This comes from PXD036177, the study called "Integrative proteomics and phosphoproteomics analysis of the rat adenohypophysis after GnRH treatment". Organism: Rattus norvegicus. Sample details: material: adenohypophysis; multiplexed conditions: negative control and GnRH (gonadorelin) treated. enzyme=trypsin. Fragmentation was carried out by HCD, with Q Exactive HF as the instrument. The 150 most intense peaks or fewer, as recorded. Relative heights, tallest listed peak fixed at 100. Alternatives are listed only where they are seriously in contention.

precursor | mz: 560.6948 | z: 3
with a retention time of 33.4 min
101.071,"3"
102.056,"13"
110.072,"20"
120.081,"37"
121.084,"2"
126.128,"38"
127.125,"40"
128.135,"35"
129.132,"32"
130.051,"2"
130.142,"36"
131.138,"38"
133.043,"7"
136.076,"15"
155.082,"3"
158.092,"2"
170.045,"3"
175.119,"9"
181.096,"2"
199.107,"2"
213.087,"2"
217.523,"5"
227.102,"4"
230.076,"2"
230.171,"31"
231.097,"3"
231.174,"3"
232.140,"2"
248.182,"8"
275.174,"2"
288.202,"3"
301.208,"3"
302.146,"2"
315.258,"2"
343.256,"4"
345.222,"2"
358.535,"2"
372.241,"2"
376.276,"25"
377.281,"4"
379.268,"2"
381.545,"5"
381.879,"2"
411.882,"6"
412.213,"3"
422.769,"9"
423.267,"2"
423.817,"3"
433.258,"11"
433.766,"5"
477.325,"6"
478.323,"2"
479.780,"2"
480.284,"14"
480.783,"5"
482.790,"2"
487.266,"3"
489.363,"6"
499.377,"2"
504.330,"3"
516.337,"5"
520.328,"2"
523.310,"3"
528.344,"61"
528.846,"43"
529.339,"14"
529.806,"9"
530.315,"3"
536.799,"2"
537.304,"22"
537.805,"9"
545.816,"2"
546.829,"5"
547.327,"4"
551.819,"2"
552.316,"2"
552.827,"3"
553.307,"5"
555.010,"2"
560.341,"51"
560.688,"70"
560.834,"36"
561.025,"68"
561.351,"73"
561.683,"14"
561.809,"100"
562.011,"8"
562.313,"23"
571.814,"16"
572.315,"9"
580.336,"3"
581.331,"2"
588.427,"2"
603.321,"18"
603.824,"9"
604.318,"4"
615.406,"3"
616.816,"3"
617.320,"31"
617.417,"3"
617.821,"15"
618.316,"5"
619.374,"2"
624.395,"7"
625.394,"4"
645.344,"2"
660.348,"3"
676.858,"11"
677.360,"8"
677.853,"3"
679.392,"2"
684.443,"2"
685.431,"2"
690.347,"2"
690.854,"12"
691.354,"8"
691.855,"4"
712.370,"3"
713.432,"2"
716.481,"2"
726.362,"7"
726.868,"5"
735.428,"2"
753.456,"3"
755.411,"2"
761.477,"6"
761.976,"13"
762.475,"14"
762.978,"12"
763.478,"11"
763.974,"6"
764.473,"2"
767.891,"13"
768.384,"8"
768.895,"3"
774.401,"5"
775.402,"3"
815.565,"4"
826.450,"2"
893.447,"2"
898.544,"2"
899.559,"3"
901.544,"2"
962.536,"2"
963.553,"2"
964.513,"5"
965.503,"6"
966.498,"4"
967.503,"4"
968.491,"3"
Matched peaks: y1+ +K(+229.16) 376.276 | y2+ +L 489.363 | y3+ +V 588.427 | y4+ +Q 716.481 | y5+ +V 815.565 | b3++ +(+229.16)-YK(+229.16)D 433.258 | b4++ +V 482.790 | b5++ +Q 546.829 | parent-NH3+++ 555.010 | imm. Q 101.071 | imm. Y 136.076 | tag ion 230.171 | tag reporter 126.128 | tag reporter 127.125 | tag reporter 128.135 | tag reporter 129.132 | tag reporter 130.142 | tag reporter 131.138 | tag ion M+1 231.174 | y1+ M+1 377.281 | b5++ M+1 547.327
Rank 1: (+229.16)-YK(+229.16)DVQVLK(+229.16) (90%)
Modifications: a TMT 6/10/11-plex tag on the N-terminus, a TMT 6/10/11-plex tag on K2 and a TMT 6/10/11-plex tag on K8; Molecular formula: C70[13C]12H137N14[15N]3O19; Theoretical neutral mass: 1679.0590 Da; Matched intensity: 22%; Bonds covered: 5 of 7; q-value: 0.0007; Order taken from the database: Y1-D3